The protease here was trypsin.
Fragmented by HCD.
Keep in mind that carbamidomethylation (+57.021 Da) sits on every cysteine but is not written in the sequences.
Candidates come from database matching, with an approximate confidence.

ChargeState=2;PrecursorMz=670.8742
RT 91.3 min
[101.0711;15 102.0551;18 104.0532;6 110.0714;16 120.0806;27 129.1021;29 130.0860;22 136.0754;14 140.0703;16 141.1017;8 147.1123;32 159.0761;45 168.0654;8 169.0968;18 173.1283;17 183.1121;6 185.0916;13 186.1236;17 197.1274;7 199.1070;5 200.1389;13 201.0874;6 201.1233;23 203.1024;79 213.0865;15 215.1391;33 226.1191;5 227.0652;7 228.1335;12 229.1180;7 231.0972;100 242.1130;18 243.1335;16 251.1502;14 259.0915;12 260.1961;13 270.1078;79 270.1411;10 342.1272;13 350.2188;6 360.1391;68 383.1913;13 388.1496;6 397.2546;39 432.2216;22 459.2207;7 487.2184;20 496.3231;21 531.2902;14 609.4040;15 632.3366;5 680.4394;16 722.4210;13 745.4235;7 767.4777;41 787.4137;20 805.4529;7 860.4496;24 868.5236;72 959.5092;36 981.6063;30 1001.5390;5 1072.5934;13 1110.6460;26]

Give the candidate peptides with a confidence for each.
TEELTSALVHLK
Confidence in the match: very strong, 99%

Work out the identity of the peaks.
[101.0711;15 [?] 102.0551;18 [E immonium] 104.0532;6 [?] 110.0714;16 [H immonium] 120.0806;27 [?] 129.1021;29 [y1-H2O] 130.0860;22 [y1-NH3] 136.0754;14 [?] 140.0703;16 [?] 141.1017;8 [?] 147.1123;32 [y1] 159.0761;45 [int SA] 168.0654;8 [?] 169.0968;18 [?] 173.1283;17 [?] 183.1121;6 [?] 185.0916;13 [?] 186.1236;17 [?] 197.1274;7 [int LT-H2O] 199.1070;5 [?] 200.1389;13 [?] 201.0874;6 [?] 201.1233;23 [?] 203.1024;79 [a2] 213.0865;15 [b2-H2O] 215.1391;33 [int LT] 226.1191;5 [?] 227.0652;7 [?] 228.1335;12 [?] 229.1180;7 [?] 231.0972;100 [b2] 242.1130;18 [?] 243.1335;16 [int EL] 251.1502;14 [int HL] 259.0915;12 [int EE] 260.1961;13 [y2] 270.1078;79 [?] 270.1411;10 [?] 342.1272;13 [b3-H2O] 350.2188;6 [int LVH] 360.1391;68 [b3] 383.1913;13 [?] 388.1496;6 [?] 397.2546;39 [y3] 432.2216;22 [?] 459.2207;7 [?] 487.2184;20 [?] 496.3231;21 [y4] 531.2902;14 [?] 609.4040;15 [y5] 632.3366;5 [?] 680.4394;16 [y6] 722.4210;13 [?] 745.4235;7 [?] 767.4777;41 [y7] 787.4137;20 [?] 805.4529;7 [?] 860.4496;24 [?] 868.5236;72 [y8] 959.5092;36 [?] 981.6063;30 [y9] 1001.5390;5 [?] 1072.5934;13 [?] 1110.6460;26 [y10]]

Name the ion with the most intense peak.
m/z 231.0972: b2, the first 2 residues (TE), charge 1+.

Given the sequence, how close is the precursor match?
By calculation the m/z is 670.8746, which means an error of -0.7 ppm.